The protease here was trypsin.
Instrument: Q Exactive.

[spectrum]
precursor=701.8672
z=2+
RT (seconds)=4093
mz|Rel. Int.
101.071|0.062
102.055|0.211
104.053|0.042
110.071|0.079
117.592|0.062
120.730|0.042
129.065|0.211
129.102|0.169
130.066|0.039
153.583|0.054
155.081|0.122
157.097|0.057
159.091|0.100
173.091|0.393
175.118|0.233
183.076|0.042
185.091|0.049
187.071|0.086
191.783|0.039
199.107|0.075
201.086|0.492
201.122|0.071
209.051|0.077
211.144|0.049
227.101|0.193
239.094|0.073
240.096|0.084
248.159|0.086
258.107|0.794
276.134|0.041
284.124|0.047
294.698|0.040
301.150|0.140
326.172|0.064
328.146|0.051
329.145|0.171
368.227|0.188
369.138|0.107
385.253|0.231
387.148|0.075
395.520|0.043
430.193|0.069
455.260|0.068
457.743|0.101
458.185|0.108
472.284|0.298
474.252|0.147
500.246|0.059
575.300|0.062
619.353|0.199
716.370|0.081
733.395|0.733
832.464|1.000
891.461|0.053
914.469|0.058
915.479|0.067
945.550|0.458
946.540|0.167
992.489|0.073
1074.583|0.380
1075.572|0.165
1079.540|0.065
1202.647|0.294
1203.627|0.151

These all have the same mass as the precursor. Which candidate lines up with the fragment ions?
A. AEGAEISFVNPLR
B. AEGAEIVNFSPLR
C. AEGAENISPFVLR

Which one? B, AEGAEIVNFSPLR. Count of matched b and y ions: 10 for A, 13 for B and 8 for C.

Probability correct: 0.99
Peaks accounted for:
175.118 → y1
385.253 → y3
472.284 → y4
619.353 → y5
733.395 → y6
832.464 → y7
945.550 → y8
1074.583 → y9
1202.647 → y11
201.086 → b2
258.107 → b3
329.145 → b4
458.185 → b5
368.227 → y3-NH3
455.260 → y4-NH3
716.370 → y6-NH3
183.076 → b2-H2O
240.096 → b3-H2O
173.091 → a2
301.150 → a4
430.193 → a5
101.071 → int GA-CO
129.065 → int GA
157.097 → int SP-CO
185.091 → int SP
187.071 → int EG
211.144 → int PL
387.148 → int EGAE
102.055 → imm. E